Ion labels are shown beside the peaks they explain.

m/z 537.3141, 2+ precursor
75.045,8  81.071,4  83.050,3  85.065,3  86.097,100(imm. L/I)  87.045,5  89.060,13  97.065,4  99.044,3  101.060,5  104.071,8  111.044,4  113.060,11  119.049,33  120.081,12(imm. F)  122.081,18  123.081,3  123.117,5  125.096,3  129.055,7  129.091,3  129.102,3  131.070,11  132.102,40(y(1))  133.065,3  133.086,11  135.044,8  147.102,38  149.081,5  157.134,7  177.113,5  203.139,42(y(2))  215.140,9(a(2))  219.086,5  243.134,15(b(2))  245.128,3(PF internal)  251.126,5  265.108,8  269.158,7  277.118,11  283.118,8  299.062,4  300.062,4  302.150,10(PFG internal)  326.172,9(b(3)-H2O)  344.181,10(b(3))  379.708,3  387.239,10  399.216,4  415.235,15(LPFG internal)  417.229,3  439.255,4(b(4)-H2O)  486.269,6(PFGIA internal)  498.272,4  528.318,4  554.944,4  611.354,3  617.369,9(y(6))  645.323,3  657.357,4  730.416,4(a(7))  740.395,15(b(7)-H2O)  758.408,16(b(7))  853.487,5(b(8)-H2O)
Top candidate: LETLPFGIAL
Confidence: 99%
Modifications: none
Formula: C52H84N10O14
Theoretical neutral mass: 1072.6168 Da
Mass error: -3.0 ppm
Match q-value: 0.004
Species: Homo sapiens
Precursor neutral mass: 1072.614 Da

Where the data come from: The biological material was derived from Homo sapiens. Conditions of this sample: strain: HMy2.C1R transfected with HLA-B*40:02; material: B lymphoblastoid cells; extract: HLA class I-bound peptides (W6/32 immunoaffinity, acid elution). Protease digestion: not performed. Instrument = Q Exactive; fragmentation = HCD.